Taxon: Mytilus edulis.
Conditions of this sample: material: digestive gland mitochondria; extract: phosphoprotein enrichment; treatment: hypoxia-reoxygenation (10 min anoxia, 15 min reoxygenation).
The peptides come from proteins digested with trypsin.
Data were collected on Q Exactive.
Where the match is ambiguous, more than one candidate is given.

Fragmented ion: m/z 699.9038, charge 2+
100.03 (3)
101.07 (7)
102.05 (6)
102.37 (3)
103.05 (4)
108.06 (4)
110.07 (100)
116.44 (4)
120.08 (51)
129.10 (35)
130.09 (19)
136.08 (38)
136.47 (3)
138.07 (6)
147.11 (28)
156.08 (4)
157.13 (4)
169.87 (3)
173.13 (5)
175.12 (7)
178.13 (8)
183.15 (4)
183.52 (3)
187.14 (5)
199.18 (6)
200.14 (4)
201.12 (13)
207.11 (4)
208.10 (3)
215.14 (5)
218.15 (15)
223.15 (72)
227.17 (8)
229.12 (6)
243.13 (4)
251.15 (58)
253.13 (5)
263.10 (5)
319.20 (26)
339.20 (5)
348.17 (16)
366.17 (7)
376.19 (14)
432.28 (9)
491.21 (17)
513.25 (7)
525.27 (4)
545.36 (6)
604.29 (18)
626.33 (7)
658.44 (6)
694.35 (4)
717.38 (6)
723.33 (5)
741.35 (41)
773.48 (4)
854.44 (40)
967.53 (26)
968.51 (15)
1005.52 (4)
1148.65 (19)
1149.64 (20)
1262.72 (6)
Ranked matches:
- HLDFLDILITAK | likely, 65%
- HLDFLDILLTAK | unlikely, 30%
I/L variants: identical fragment masses.
Measured neutral mass: 1397.793 Da
Ions assigned for the first candidate: 110.07 = Imm-H; 120.08 = Imm-F; 129.10 = y1-H2O; 130.09 = y1-NH3; 147.11 = y1; 187.14 = internal IT-CO; 199.18 = internal IL-CO; 200.14 = y2-H2O; 201.12 = y2-NH3; 215.14 = internal IT; 218.15 = y2; 223.15 = a2; 227.17 = internal IL; 229.12 = internal LD; 251.15 = b2; 263.10 = internal DF; 319.20 = y3; 348.17 = b3-H2O; 366.17 = b3; 376.19 = internal LDF; 432.28 = y4; 491.21 = internal DFLD; 513.25 = b4; 545.36 = y5; 626.33 = b5; 658.44 = y6; 723.33 = b6-H2O; 741.35 = b6; 773.48 = y7; 854.44 = b7; 967.53 = b8; 1148.65 = y10; 1149.64 = y10 M+1